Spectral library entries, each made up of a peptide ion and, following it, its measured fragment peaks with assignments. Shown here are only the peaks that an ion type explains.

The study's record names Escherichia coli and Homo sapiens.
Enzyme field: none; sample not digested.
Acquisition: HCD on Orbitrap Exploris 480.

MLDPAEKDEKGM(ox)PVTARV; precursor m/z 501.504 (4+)
mz: 141.103 rel: 73 id: internal-PA-CO
mz: 169.097 rel: 103 id: internal-PA
mz: 169.134 rel: 56 id: internal-PV-CO
mz: 173.129 rel: 43 id: internal-VT-CO
mz: 183.113 rel: 44 id: internal-VT-H2O
mz: 185.092 rel: 55 id: internal-DP-CO
mz: 197.129 rel: 29 id: internal-PV
mz: 201.124 rel: 101 id: internal-VT
mz: 213.088 rel: 49 id: internal-DP
mz: 217.137 rel: 540 id: a2
mz: 229.119 rel: 93 id: internal-LD
mz: 245.131 rel: 85 id: b2
mz: 284.125 rel: 56 id: internal-DPA
mz: 298.140 rel: 57 id: internal-PAE
mz: 321.701 rel: 85 id: y6++
mz: 345.225 rel: 33 id: y3
mz: 360.161 rel: 41 id: b3
mz: 413.168 rel: 46 id: internal-DPAE
mz: 446.273 rel: 302 id: y4
mz: 516.265 rel: 114 id: y14+++
mz: 520.299 rel: 28 id: y10-CH4SO++
mz: 541.262 rel: 45 id: internal-PAEKD
mz: 545.342 rel: 41 id: y5
mz: 548.619 rel: 999 id: y15+++
mz: 552.297 rel: 83 id: y10++
mz: 577.814 rel: 39 id: y11-CH4SO++
mz: 586.962 rel: 184 id: y16+++
mz: 587.295 rel: 226 id: y16+++ M+1
mz: 609.814 rel: 90 id: y11++
mz: 624.655 rel: 78 id: y17+++
mz: 624.990 rel: 101 id: y17+++ M+1
mz: 641.862 rel: 58 id: y12-CH4SO++
mz: 642.394 rel: 576 id: y6
mz: 673.860 rel: 128 id: y12++
mz: 674.357 rel: 133 id: y12++ M+1
mz: 706.385 rel: 66 id: y13-CH4SO++
mz: 738.381 rel: 127 id: y13++
mz: 741.904 rel: 47 id: y14-CH4SO++
mz: 773.896 rel: 114 id: y14++
mz: 782.449 rel: 49 id: y8-CH4SO
mz: 790.422 rel: 83 id: y15-CH4SO++
mz: 822.423 rel: 178 id: y15++
mz: 846.448 rel: 101 id: y8
mz: 879.945 rel: 28 id: y16++
Certainty: almost certain

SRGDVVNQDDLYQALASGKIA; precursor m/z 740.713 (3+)
mz: 136.076 rel: 999 id: imm Y
mz: 203.140 rel: 131 id: y2
mz: 273.156 rel: 196 id: internal-SGK
mz: 344.194 rel: 115 id: internal-ASGK
mz: 386.244 rel: 111 id: internal-SGKI
mz: 388.257 rel: 106 id: y4
mz: 416.188 rel: 121 id: b4
mz: 457.279 rel: 208 id: y5-H2O
mz: 473.161 rel: 110 id: internal-NQDD
mz: 475.291 rel: 210 id: y5
mz: 515.258 rel: 250 id: b5
mz: 543.745 rel: 114 id: b10++
mz: 546.328 rel: 234 id: y6
mz: 614.327 rel: 506 id: b6
mz: 728.370 rel: 233 id: b7
mz: 730.454 rel: 235 id: y8
mz: 781.366 rel: 174 id: b14++
mz: 841.484 rel: 104 id: y9-NH3
mz: 856.438 rel: 93 id: b8
mz: 858.513 rel: 123 id: y9
mz: 971.456 rel: 75 id: b9
mz: 1021.567 rel: 142 id: y10
mz: 1086.483 rel: 402 id: b10
mz: 1199.569 rel: 290 id: b11
mz: 1362.630 rel: 119 id: b12
Certainty: almost certain

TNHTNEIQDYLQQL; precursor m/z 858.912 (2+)
mz: 110.071 rel: 269 id: imm H
mz: 132.102 rel: 125 id: y1
mz: 136.076 rel: 699 id: imm Y
mz: 216.098 rel: 41 id: b2
mz: 239.114 rel: 167 id: internal-HT
mz: 242.150 rel: 999 id: y2-H2O
mz: 243.133 rel: 645 id: y2-NH3
mz: 244.093 rel: 153 id: internal-NE
mz: 249.160 rel: 63 id: internal-YL-CO
mz: 251.103 rel: 93 id: internal-DY-CO
mz: 257.125 rel: 222 id: internal-QQ
mz: 260.161 rel: 387 id: y2
mz: 277.155 rel: 47 id: internal-YL
mz: 279.098 rel: 86 id: internal-DY
mz: 357.178 rel: 47 id: internal-NEI
mz: 370.209 rel: 456 id: y3-H2O
mz: 371.193 rel: 280 id: y3-NH3
mz: 388.219 rel: 133 id: y3
mz: 392.183 rel: 63 id: internal-DYL
mz: 405.214 rel: 38 id: internal-YLQ
mz: 407.156 rel: 64 id: internal-QDY
mz: 454.205 rel: 128 id: b4
mz: 469.719 rel: 33 id: b8++
mz: 482.198 rel: 38 id: internal-HTNE
mz: 484.279 rel: 54 id: y4-NH3
mz: 518.721 rel: 45 id: b9-NH3++
mz: 520.240 rel: 78 id: internal-IQDY
mz: 527.234 rel: 282 id: b9++
mz: 550.233 rel: 39 id: b5-H2O
mz: 568.247 rel: 92 id: b5
mz: 600.255 rel: 59 id: b10-NH3++
mz: 608.764 rel: 125 id: b10++
mz: 665.313 rel: 35 id: b11++
mz: 669.295 rel: 52 id: a6
mz: 679.274 rel: 62 id: b6-H2O
mz: 680.263 rel: 90 id: b6-NH3
mz: 697.291 rel: 457 id: b6
mz: 782.381 rel: 105 id: a7
mz: 792.363 rel: 105 id: b7-H2O
mz: 810.375 rel: 544 id: b7
mz: 920.427 rel: 52 id: b8-H2O
mz: 921.415 rel: 84 id: b8-NH3
mz: 938.434 rel: 306 id: b8
mz: 1035.448 rel: 78 id: b9-H2O
mz: 1036.433 rel: 105 id: b9-NH3
mz: 1053.462 rel: 725 id: b9
mz: 1188.536 rel: 154 id: a10
mz: 1198.515 rel: 89 id: b10-H2O
mz: 1199.503 rel: 157 id: b10-NH3
mz: 1216.526 rel: 642 id: b10
mz: 1311.607 rel: 75 id: b11-H2O
mz: 1312.593 rel: 94 id: b11-NH3
mz: 1329.611 rel: 391 id: b11
mz: 1440.650 rel: 47 id: b12-NH3
mz: 1457.667 rel: 185 id: b12
Certainty: almost certain